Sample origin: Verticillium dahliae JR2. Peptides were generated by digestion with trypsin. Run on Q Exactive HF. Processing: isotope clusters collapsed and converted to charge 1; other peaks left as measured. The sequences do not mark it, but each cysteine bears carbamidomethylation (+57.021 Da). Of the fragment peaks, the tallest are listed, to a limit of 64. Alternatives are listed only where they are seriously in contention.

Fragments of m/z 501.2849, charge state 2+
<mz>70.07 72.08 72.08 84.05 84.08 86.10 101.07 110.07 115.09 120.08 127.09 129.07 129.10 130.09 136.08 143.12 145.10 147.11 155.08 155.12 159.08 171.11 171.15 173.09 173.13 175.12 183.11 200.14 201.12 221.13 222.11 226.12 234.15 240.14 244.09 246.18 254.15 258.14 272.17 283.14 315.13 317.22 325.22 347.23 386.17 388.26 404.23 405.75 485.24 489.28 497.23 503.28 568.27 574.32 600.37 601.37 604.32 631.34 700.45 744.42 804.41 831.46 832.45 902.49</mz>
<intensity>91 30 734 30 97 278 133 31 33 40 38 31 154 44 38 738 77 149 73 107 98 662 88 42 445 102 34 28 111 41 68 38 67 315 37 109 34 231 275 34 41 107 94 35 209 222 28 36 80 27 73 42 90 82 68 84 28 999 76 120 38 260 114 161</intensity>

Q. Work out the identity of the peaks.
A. [(147.11, "y1 +K"), (246.18, "y2 +V"), (317.22, "y3 +A"), (388.26, "y4 +A"), (503.28, "y5 +D"), (574.32, "y6 +A"), (631.34, "y7 +G"), (744.42, "y8 +I"), (831.46, "y9 +S"), (902.49, "y10 +A"), (171.11, "b2 +VA"), (258.14, "b3 +S"), (129.10, "y1-H2O"), (130.09, "y1-NH3"), (240.14, "b3-H2O"), (143.12, "a2"), (101.07, "internal GA-CO"), (129.07, "internal GA"), (159.08, "internal AS"), (173.13, "internal SI-CO"), (183.11, "internal SI-H2O"), (201.12, "internal SI"), (244.09, "internal GAD"), (315.13, "internal GADA"), (72.08, "imm V"), (84.08, "imm K-NH3"), (86.10, "imm L/I")]

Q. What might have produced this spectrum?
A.
* VASIGADAAVK	99%

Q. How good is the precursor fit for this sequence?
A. Expected m/z 501.2849; deviation -0.1 ppm.